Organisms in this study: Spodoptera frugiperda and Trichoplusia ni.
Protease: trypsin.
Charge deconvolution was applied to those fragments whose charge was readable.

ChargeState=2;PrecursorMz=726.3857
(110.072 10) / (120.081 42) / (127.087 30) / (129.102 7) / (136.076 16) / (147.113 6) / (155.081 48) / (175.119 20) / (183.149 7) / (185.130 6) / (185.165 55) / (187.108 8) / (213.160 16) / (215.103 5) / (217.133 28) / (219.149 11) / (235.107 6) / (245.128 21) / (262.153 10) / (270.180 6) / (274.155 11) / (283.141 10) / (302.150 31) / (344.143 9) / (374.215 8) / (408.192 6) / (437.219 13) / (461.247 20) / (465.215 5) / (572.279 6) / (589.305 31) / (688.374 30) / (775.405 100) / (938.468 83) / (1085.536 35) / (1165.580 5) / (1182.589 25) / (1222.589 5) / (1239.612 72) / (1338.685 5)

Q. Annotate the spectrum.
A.
175.12 y(1) +R
374.22 y(3) +AQ
461.25 y(4) +S
589.31 y(5) +Q
688.37 y(6) +V
775.41 y(7) +S
938.47 y(8) +Y
1085.54 y(9) +F
1182.59 y(10) +P
1239.61 y(11) +G
1338.69 y(12) +V
213.16 b(2) +IV
270.18 b(3) +G
572.28 y(5)-NH3
1222.59 y(11)-NH3
185.17 a(2)
127.09 GP-CO internal
155.08 GP internal
187.11 SV internal
217.13 PF-CO internal
245.13 PF internal
302.15 GPF internal
408.19 PFY internal
465.22 GPFY internal
120.08 Imm-F
136.08 Imm-Y

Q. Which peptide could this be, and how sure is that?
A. IVGPFYSVQSAQR, confident, 99%

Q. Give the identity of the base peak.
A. m/z 775.405: y(7), the last 7 residues (SVQSAQR), charge 1+.